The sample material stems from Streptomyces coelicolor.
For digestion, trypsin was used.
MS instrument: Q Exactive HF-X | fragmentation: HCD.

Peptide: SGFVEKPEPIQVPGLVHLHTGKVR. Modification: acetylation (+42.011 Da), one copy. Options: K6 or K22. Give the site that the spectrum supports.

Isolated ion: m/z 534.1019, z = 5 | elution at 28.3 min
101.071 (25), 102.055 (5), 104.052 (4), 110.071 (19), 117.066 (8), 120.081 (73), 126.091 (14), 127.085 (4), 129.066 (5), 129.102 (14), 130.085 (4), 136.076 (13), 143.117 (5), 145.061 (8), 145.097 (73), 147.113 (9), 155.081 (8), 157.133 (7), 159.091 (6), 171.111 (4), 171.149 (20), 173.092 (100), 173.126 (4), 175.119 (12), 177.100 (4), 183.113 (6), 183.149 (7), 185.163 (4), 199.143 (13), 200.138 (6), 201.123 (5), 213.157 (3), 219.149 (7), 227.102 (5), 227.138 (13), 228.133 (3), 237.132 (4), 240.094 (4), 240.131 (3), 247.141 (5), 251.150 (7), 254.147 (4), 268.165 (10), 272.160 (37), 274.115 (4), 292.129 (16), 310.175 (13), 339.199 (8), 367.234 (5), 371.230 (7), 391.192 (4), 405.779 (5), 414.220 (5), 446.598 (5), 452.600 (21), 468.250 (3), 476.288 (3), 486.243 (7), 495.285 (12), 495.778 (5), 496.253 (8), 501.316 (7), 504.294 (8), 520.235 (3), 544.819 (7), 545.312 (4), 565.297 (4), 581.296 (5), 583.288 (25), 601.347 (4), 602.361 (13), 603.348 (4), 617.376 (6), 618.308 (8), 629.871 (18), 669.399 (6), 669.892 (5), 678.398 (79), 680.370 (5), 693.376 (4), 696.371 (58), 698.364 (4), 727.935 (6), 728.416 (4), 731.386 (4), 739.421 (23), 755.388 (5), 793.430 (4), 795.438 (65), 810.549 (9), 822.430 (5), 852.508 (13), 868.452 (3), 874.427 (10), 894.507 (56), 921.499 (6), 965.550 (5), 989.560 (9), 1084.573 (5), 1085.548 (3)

The position is K22, as in SGFVEKPEPIQVPGLVHLHTGK[+42.0106]VR. y12(3+) at 452.600, y12(2+) at 678.398 and y6 at 739.421 can be explained by K22 but not by K6.

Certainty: confident
Assigned peaks: 101.071: Imm-Q; 102.055: Imm-E; 110.071: Imm-H; 117.066: a2; 120.081: Imm-F; 126.091: Imm-K(ac)-17; 143.117: Imm-K(ac); 145.061: b2; 175.119: y1; 247.141: y6(3+); 268.165: internal-PGL; 274.115: b3-18; 292.129: b3; 339.199: internal-PIQ; 367.234: internal-VPGL; 391.192: b4; 452.600: y12(3+); 486.243: b9(2+); 495.285: y8(2+); 501.316: y4; 504.294: internal-PGLVH; 520.235: b5; 544.819: y9(2+); 565.297: internal-PEPIQ; 602.361: y5; 617.376: internal-PGLVHL; 629.871: y11(2+); 669.399: y12-18(2+); 669.892: y12-17(2+); 678.398: y12(2+); 696.371: b13-17(2+); 727.935: y13(2+); 739.421: y6; 852.508: y7; 874.427: b8; 989.560: y8; 1084.573: b10
Likely interfering peptide: TAVVLSWYK [z=2] - 147.113: y1; 173.092: b2; 272.160: b3; 310.175: y2; 371.230: b4; 496.253: y3; 583.288: y4; 795.438: y6; 894.507: y7; 965.550: y8